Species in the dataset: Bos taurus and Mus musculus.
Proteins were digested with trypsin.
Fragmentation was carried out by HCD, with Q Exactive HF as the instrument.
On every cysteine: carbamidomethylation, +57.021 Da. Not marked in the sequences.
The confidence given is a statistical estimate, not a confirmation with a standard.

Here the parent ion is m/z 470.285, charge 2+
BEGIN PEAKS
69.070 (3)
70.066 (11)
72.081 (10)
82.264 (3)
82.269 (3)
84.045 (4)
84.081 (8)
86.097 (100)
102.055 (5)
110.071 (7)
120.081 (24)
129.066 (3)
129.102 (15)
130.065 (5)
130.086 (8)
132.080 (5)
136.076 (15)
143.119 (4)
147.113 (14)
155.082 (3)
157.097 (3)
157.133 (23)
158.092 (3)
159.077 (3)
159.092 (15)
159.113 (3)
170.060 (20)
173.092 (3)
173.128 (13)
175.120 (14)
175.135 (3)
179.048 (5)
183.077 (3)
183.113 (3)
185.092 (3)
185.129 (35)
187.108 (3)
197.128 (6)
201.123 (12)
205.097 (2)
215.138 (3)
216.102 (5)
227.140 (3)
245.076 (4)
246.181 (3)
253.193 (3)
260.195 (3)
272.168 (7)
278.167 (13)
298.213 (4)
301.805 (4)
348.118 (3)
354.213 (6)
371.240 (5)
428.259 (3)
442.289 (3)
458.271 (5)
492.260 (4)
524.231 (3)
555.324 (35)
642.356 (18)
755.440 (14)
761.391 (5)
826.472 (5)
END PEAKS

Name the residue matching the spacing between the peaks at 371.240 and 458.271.
The separation is 87.031, consistent with serine (S) at residue mass 87.032.

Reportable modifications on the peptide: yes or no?
None.

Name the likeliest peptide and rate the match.
IALSPSPVR
Estimated confidence: firm

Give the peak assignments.
Imm-P = 70.066 | Imm-V = 72.081 | Imm-L/I = 86.097 | internal-SP-CO = 157.097 | a2 = 157.133 | y1-NH3 = 158.092 | internal-LS-CO = 173.128 | y1 = 175.120 | internal-LS-H2O = 183.113 | internal-SP = 185.092 | b2 = 185.129 | internal-PV = 197.128 | internal-LS = 201.123 | y5++ = 278.167 | b3 = 298.213 | y3-NH3 = 354.213 | y3 = 371.240 | y4 = 458.271 | y5 = 555.324 | y6 = 642.356 | y7 = 755.440 | y8 = 826.472

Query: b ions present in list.
b2 and b3.

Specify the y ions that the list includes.
y1, y3, y4, y5, y6, y7 and y8.

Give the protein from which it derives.
SH3-containing GRB2-like protein 3-interacting protein 1 (Sgip1, Q8VD37, Mus musculus), residues 146 to 154; number of other genes with the same peptide: 1.